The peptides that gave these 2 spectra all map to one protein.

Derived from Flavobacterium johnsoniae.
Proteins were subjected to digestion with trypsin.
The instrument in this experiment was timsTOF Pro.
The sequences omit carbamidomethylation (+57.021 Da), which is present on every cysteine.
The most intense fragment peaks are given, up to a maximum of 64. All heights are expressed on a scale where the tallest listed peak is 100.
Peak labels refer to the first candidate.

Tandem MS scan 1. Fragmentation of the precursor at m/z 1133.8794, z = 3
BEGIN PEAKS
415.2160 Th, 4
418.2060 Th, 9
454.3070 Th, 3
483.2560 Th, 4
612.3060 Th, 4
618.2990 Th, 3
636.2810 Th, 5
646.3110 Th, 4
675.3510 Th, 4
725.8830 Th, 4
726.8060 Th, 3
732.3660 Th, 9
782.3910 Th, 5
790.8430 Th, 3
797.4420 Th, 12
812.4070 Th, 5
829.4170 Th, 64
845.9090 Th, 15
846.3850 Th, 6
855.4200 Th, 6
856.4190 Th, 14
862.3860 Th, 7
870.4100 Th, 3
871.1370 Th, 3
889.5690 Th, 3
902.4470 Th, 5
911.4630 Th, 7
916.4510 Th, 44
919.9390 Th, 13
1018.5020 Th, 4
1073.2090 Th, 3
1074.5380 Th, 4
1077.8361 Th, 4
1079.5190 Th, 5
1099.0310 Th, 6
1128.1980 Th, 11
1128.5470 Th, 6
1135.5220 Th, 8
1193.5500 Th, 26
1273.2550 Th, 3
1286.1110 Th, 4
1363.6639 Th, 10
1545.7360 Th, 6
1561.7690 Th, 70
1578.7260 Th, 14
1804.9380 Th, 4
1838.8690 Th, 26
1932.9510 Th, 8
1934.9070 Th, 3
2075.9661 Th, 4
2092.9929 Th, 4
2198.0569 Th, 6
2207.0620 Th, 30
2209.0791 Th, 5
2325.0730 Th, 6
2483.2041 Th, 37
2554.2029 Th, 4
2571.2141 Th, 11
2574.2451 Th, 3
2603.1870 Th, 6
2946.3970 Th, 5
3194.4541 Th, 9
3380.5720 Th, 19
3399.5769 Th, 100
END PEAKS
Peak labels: 418.2060 y3 +ENR | 675.3510 y6 +GSI | 732.3660 y7 +G | 829.4170 y8 +P | 415.2160 y8++ | 916.4510 y9 +S | 1079.5190 y10 +Y | 1193.5500 y11 +N | 1363.6639 y13 +GI | 1561.7690 y15 +PT | 845.9090 y16++ +E | 902.4470 y17++ +I | 1932.9510 y18 +E | 1099.0310 y20++ +YT | 2603.1870 y23 +NYE | 454.3070 b5 | 797.4420 b8 +DDI | 1074.5380 b10 +NY | 1838.8690 b16 | 2207.0620 b20 | 2571.2141 b23 +NYS | 1578.7260 b14-H2O | 2075.9661 b19-H2O | 2554.2029 b23-NH3 | 1128.1980 precursor-NH3+++ | 483.2560 PTGIN internal
ID: AVIGIDDINYEYTEIEPTGINYSPGGSIENR
Confidence in the match: 99%
Also possible: none close

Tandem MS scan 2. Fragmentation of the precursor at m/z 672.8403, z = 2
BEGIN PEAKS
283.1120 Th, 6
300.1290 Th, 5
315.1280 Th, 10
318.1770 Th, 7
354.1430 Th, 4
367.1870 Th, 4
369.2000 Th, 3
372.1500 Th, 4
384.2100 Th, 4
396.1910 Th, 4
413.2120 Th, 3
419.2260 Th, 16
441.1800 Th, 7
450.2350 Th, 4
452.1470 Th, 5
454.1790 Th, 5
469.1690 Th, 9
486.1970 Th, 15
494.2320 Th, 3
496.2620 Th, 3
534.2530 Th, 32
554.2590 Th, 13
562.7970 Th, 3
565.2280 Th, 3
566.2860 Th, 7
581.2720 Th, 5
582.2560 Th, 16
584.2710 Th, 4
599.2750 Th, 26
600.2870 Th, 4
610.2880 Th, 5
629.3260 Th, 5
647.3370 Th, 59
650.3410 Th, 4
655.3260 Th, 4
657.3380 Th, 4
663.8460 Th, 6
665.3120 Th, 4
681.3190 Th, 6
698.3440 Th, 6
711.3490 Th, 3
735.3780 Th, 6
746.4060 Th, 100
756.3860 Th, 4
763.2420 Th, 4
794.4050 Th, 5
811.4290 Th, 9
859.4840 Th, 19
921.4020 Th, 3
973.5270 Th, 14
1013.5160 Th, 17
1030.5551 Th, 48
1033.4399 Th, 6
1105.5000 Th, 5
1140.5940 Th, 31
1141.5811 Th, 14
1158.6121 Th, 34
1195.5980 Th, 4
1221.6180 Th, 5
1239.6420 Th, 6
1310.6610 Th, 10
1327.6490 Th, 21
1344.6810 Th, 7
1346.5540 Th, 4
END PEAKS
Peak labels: 318.1770 y3 +NGK | 419.2260 y4 +T | 534.2530 y5 +D | 647.3370 y6 +L | 746.4060 y7 +V | 859.4840 y8 +I | 973.5270 y9 +N | 1030.5551 y10 +G | 1158.6121 y11 +Q | 315.1280 b3 +DAQ | 372.1500 b4 +G | 486.1970 b5 +N | 599.2750 b6 +I | 698.3440 b7 +V | 811.4290 b8 +L | 629.3260 y6-H2O | 1013.5160 y10-NH3 | 1140.5940 y11-H2O | 1141.5811 y11-NH3 | 354.1430 b4-H2O | 469.1690 b5-NH3 | 581.2720 b6-H2O | 582.2560 b6-NH3 | 681.3190 b7-NH3 | 794.4050 b8-NH3 | 663.8460 precursor-H2O++ | 1344.6810 precursor | 300.1290 QGN internal | 413.2120 QGNI internal
ID: DAQGNIVLDTNGK
Confidence in the match: 99%
Also possible: none close

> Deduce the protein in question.
TonB-linked outer membrane protein, SusC/RagA family (SAMN05444388_12128, A0A1M5VZ16).

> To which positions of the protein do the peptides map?
AVIGIDDINYEYTEIEPTGINYSPGGSIENR (490-520), DAQGNIVLDTNGK (835-847).

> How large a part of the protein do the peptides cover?
Out of 1030 residues, 44; that is 4%.